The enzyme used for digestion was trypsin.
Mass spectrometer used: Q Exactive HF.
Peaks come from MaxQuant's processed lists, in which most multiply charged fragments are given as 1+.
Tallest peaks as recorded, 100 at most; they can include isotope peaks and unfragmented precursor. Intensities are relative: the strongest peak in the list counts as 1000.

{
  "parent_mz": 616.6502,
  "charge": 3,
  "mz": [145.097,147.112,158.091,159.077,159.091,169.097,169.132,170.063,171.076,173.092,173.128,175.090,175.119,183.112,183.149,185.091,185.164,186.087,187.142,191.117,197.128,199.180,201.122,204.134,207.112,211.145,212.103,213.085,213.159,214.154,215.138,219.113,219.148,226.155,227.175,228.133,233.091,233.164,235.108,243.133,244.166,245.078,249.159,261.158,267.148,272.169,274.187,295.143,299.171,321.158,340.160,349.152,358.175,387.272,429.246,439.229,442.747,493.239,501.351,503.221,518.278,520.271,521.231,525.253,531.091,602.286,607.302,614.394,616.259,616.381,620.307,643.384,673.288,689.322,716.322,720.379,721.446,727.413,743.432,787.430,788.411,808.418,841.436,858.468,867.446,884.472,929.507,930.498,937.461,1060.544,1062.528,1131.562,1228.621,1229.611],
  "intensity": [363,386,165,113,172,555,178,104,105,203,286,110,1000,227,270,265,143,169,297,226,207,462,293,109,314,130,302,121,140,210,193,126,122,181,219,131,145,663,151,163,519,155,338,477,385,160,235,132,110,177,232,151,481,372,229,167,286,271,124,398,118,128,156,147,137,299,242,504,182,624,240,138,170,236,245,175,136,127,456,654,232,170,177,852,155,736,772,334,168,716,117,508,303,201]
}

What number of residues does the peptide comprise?
A total of 18 residues.

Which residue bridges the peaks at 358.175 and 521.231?
A difference of 163.056 is observed; it matches tyrosine (Y), residue mass 163.063.

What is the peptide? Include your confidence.
TAGGAYVPAMADENIIVR - 0.99

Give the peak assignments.
a2: 145.097
y1-NH3: 158.091
b2: 173.092
y1: 175.119
int. AGG: 186.087
b3-H2O: 212.103
y2: 274.187
b5-H2O: 340.160
int. GGAY: 349.152
b5: 358.175
y3: 387.272
a6: 493.239
b6-H2O: 503.221
b6: 521.231
b7-H2O: 602.286
y5: 614.394
b7: 620.307
y6: 743.432
y7-NH3: 841.436
y7: 858.468
y8: 929.507
y9: 1060.544
y10: 1131.562
y11: 1228.621

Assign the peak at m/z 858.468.
m/z 858.468: y7, the last 7 residues (DENIIVR), charge 1+.

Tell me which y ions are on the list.
y1, y2, y3, y5, y6, y7, y8, y9, y10 and y11.

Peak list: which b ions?
b2, b5, b6 and b7.